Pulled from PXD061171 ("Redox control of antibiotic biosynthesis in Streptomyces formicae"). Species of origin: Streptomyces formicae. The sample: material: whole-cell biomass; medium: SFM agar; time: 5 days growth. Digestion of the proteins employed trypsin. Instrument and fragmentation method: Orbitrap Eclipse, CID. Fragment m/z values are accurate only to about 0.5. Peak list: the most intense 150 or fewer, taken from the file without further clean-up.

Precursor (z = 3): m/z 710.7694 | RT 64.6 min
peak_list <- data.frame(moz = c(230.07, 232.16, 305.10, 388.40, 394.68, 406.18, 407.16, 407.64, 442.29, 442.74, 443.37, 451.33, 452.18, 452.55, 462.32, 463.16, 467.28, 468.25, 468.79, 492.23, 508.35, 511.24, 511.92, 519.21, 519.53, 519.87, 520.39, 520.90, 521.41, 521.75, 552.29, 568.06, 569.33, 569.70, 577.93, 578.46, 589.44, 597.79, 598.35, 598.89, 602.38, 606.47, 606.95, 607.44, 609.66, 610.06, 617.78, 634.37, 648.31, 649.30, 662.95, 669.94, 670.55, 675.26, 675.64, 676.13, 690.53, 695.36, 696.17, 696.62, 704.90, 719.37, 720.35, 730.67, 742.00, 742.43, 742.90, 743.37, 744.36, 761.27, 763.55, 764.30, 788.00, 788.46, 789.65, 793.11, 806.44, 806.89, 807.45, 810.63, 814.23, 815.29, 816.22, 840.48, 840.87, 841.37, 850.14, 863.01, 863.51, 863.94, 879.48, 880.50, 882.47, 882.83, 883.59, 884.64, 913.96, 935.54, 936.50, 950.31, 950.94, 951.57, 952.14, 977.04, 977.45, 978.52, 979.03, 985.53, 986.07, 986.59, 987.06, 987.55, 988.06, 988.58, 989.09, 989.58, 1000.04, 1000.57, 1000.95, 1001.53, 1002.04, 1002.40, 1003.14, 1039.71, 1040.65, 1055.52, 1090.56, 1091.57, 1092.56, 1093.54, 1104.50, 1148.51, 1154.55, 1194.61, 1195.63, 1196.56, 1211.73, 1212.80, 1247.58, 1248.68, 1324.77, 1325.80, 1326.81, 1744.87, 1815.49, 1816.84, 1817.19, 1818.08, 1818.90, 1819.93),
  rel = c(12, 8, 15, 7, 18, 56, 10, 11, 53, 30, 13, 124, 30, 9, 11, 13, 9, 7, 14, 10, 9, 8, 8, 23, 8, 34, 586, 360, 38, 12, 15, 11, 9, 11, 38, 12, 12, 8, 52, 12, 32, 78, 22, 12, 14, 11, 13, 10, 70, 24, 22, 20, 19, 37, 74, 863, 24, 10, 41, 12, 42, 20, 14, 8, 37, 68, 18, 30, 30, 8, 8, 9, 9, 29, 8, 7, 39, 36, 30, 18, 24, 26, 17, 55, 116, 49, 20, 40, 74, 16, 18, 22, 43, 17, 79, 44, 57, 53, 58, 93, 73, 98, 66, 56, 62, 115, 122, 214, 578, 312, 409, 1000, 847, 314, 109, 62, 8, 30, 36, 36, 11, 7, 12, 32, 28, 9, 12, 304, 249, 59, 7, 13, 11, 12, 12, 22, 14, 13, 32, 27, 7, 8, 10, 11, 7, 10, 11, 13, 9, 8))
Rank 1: (+304.21)-TIEASLGDGVK(+304.21)K(+304.21)
Certainty: 90%
Other candidates: n/a
Mods: a TMTpro tag on the N-terminus, a TMTpro tag on K11 and a TMTpro tag on K12
Mass error: -0.6 ppm
Share of listed intensity explained: 21%
Bonds covered: 9 of 11
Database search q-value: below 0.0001
Protein: N-acetylneuraminate synthase (KY5_4998, A0A291QES1)
Protein's organism: Streptomyces formicae
Observed mass: 2129.286 Da
Marked peaks:
y1	451.33
y2	883.59
y4	1039.71
y4++	520.39
y5++	577.93
y6++	606.47
y7++	662.95
y9++	742.00
y11++	863.01
b1	406.18
b2	519.21
b3	648.31
b8	1091.57
b10	1247.58
b11++	840.87
b5-H2O	788.46
precursor-H2O+++	704.90
b1 13C	407.16
y1 13C	452.18
b3 13C	649.30
b5-H2O 13C	789.65
y2 13C	884.64
b8 13C	1092.56
b10 13C	1248.68